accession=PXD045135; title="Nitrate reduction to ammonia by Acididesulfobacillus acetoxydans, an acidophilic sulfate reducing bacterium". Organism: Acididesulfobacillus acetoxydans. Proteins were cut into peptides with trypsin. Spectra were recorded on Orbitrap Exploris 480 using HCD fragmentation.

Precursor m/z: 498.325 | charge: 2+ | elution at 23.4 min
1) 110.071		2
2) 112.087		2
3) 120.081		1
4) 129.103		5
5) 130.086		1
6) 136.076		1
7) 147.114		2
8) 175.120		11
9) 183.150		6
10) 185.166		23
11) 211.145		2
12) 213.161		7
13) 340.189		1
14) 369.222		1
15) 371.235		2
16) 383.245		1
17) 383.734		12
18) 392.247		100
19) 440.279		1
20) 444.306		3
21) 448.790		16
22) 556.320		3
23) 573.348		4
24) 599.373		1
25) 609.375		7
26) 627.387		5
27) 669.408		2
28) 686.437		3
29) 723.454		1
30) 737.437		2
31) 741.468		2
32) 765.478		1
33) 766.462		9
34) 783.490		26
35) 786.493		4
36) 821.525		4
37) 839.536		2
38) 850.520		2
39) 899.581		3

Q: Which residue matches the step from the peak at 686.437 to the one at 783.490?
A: Gap of 97.053 observed, consistent with residue mass 97.053 for proline (P).

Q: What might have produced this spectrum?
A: VLPIELRR
Confidence in the match: 99%

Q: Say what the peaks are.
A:
ion	m/z
R-NH3 immonium	112.087
y1	175.120
int. LP-CO	183.150
a2	185.166
int. LP	211.145
b2	213.161
int. PIE	340.189
y6-H2O++	383.245
y6-NH3++	383.734
y6++	392.247
y7-NH3++	440.279
y3	444.306
y7++	448.790
y4-NH3	556.320
y4	573.348
int. PIELR	609.375
y5-NH3	669.408
y5	686.437
y6-H2O	765.478
y6-NH3	766.462
y6	783.490
b7	821.525

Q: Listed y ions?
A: y1, y3, y4, y5, y6 and y7.

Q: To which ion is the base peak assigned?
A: m/z 392.247 = y6++; the last 6 residues (PIELRR), charge 2+.

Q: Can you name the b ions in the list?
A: b2 and b7.

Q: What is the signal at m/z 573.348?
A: The signal at m/z 573.348 corresponds to y4, namely the last 4 residues (ELRR), charge 1+.